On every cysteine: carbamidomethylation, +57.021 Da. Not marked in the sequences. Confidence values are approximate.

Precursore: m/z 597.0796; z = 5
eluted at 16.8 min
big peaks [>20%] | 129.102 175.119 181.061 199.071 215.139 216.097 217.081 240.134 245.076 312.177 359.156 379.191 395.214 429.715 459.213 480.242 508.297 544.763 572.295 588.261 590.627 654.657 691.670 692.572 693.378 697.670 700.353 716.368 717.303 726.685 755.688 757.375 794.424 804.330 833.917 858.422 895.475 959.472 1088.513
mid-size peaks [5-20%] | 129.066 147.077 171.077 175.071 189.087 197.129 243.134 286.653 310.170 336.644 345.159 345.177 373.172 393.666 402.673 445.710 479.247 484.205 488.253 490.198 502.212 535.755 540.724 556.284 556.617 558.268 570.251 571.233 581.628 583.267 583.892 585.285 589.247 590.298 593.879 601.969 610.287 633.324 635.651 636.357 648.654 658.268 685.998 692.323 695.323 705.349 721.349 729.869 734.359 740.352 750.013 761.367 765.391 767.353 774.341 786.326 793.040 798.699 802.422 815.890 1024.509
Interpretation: SQKDEESSEGTHHAKEIETTGQIM(+15.99)HR [99%]
Modifications: oxidation on M24 | Formula: C120H193N39O48S | Monoisotopic mass: 2980.3581 Da | Cleavages seen: 20 of 25 | Species: Homo sapiens | Observed mass: 2980.362 Da
Labelled peaks: y1 at 175.12, y2 at 312.18, y4 at 572.30, y4^2 at 286.65, y5 at 700.35, y6 at 757.38, y6^2 at 379.19, y7 at 858.42, y7^2 at 429.72, y8 at 959.47, y8^2 at 480.24, y9 at 1088.51, y9^2 at 544.76, y12^2 at 729.87, y13^2 at 765.39, y14^2 at 833.92, y14^3 at 556.28, y15^3 at 601.97, y16^3 at 635.65, y17^3 at 654.66, y18^3 at 697.67, y19^3 at 726.69, y20^3 at 755.69, y21^3 at 798.70, b2 at 216.10, b4 at 459.21, b5 at 588.26, b6 at 717.30, b6^2 at 359.16, b7 at 804.33, b7^2 at 402.67, b12^2 at 658.27, y3-CH4SO at 395.21, y4-CH4SO at 508.30, y5-CH4SO at 636.36, y6-CH4SO at 693.38, y6-NH3 at 740.35, y7-CH4SO at 794.42, y8-CH4SO at 895.48, y9-CH4SO at 1024.51, y9-H2O^2 at 535.76, y12-NH3^2 at 721.35, b2-NH3 at 199.07, b5-H2O at 570.25, b5-NH3 at 571.23, b7-H2O at 786.33, b7-H2O^2 at 393.67, int(SS-CO) at 147.08, int(SS) at 175.07, int(ES-CO) at 189.09, int(EI-CO) at 215.14, int(ES) at 217.08, int(EI) at 243.13, int(DE) at 245.08, int(KDE) at 373.17, int(KDEE) at 502.21, y14^3 isotope at 556.62

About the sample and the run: Organism: Homo sapiens. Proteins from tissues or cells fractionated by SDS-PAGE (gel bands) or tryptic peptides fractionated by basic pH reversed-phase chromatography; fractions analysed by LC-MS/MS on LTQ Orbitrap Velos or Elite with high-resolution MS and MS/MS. Recorded for this sample: clinical group: histologically normal; time: fetal; material: testis; extract: basic reversed-phase peptide fractionation; method: basic reversed-phase fractionation, LTQ Orbitrap Elite; fraction: 10. Proteolysis: trypsin. MS/MS fragmentation: HCD.